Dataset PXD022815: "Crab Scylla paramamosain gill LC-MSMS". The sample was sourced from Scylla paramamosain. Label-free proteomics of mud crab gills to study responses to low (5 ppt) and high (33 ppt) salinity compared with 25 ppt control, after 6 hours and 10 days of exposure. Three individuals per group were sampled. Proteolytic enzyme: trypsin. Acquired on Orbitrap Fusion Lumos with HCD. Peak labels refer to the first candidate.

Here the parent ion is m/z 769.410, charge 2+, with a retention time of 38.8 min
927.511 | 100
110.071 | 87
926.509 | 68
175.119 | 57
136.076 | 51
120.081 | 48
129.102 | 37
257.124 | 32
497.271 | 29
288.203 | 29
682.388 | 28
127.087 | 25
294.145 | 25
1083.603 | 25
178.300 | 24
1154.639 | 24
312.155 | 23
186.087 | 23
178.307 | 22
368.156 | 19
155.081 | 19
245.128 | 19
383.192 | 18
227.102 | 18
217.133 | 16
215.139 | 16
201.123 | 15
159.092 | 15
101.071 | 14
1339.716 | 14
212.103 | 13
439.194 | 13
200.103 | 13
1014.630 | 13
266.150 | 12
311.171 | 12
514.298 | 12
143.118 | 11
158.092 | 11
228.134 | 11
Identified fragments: y1 = 175.119, y2 = 288.203, y4 = 514.298, y6 = 682.388, y8 = 926.509, b2 = 200.103, b3 = 257.124, y1-NH3 = 158.092, y4-NH3 = 497.271, b4-NH3 = 368.156, b5-NH3 = 439.194, a1 = 101.071, internal AGV = 228.134, internal PAP = 266.150, imm(F) = 120.081
Match: QAGQAGVPFPAPEIR
Confidence in the match: almost certain, 99%
Mods: none | Theoretical neutral mass: 1536.8049 Da | Matched intensity: 37% | Backbone bonds with an ion: 7 of 14 | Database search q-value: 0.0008 | Residues whose order the peaks leave open: Q1-A2, Q4-V7, P8-F9, P10-A11, P12-E13